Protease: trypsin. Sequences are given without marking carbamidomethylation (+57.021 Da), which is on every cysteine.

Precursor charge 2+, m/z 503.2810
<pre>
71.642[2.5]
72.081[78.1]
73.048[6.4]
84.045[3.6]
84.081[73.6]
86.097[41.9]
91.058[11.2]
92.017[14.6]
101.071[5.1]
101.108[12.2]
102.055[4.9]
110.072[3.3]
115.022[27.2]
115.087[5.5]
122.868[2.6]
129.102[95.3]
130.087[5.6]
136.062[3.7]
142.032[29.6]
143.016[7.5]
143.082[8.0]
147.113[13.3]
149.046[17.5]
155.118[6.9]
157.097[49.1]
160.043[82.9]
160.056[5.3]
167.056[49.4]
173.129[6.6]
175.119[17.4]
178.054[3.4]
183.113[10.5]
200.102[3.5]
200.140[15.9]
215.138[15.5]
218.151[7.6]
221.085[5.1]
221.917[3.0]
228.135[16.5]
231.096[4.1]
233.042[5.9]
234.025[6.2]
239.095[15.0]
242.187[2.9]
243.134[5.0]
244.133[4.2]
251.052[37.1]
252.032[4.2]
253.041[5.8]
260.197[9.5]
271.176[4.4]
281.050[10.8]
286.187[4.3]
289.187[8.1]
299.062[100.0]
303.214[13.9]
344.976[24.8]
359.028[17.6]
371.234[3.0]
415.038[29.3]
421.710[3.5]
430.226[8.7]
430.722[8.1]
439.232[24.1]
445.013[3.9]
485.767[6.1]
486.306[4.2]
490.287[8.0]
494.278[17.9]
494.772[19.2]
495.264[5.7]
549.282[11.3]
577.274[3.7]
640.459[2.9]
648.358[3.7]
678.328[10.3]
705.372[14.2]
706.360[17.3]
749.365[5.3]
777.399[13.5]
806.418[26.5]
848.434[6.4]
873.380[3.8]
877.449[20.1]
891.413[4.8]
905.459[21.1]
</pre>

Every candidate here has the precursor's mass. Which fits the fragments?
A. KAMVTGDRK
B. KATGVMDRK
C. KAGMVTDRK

B
b and y ion matches: 7 for A, 9 for B and 7 for C.

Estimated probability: 0.99
Annotation:
129.10	y1-H2O
72.08	immonium V
84.08	immonium K-NH3
806.42	y7
439.23	y8^2
877.45	y8
494.28	precursor-H2O^2
200.14	b2
705.37	y6
303.21	y2
147.11	y1
101.11	a1
549.28	y4
183.11	b2-NH3
430.23	b8^2
430.72	y8-NH3^2
130.09	y1-NH3
286.19	y2-NH3
421.71	b8-NH3^2